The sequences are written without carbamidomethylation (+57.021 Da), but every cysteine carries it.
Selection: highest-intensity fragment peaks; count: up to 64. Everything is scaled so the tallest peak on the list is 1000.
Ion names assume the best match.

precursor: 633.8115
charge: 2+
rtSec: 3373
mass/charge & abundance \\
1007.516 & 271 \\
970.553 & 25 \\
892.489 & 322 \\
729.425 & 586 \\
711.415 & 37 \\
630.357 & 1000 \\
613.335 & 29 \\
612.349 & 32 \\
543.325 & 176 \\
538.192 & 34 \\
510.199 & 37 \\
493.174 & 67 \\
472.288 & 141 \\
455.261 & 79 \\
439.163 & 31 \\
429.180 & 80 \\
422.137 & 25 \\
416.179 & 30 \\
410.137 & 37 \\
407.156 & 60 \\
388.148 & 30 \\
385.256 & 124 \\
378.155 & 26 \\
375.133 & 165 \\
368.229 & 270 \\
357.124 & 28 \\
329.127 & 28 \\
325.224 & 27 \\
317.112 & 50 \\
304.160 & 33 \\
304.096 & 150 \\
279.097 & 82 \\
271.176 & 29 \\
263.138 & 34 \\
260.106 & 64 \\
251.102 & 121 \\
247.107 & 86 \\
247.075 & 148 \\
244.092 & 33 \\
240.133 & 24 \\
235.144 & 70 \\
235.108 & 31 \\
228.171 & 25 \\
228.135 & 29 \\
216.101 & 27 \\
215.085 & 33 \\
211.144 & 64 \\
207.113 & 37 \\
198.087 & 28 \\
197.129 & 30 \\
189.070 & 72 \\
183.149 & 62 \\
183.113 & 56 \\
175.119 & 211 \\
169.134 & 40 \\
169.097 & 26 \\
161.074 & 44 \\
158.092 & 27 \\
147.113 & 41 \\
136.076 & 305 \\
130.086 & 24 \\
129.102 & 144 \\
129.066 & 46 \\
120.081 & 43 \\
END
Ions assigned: 175.119 [y1 +R], 385.256 [y3 +PL], 472.288 [y4 +S], 543.325 [y5 +A], 630.357 [y6 +S], 729.425 [y7 +V], 892.489 [y8 +Y], 1007.516 [y9 +D], 129.066 [b2 +AG], 260.106 [b3 +M], 375.133 [b4 +D], 538.192 [b5 +Y], 158.092 [y1-NH3], 271.176 [y2-NH3], 368.229 [y3-NH3], 455.261 [y4-NH3], 612.349 [y6-H2O], 613.335 [y6-NH3], 711.415 [y7-H2O], 357.124 [b4-H2O], 510.199 [a5], 161.074 [internal GM-CO], 183.149 [internal PL-CO], 189.070 [internal GM], 211.144 [internal PL], 235.144 [internal YV-CO], 247.075 [internal MD], 251.102 [internal DY-CO], 263.138 [internal YV], 279.097 [internal DY], 304.096 [internal GMD], 410.137 [internal MDY], 136.076 [immonium Y]
Candidate peptides:
1) AGMDYVSASPLR, probability 0.99
Formula: C54H87N15O18S; Calculated mass: 1265.6074 Da; Precursor error: +0.8 ppm; Matched intensity: 79%; Bond coverage: 9 of 11; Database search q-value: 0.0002; Species: Treponema denticola

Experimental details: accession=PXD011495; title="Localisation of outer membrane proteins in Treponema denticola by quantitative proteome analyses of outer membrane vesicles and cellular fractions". The sample under study is from Treponema denticola ATCC 35405. The sample: strain: ATCC 35405. Digestion: trypsin. Instrument: Q Exactive.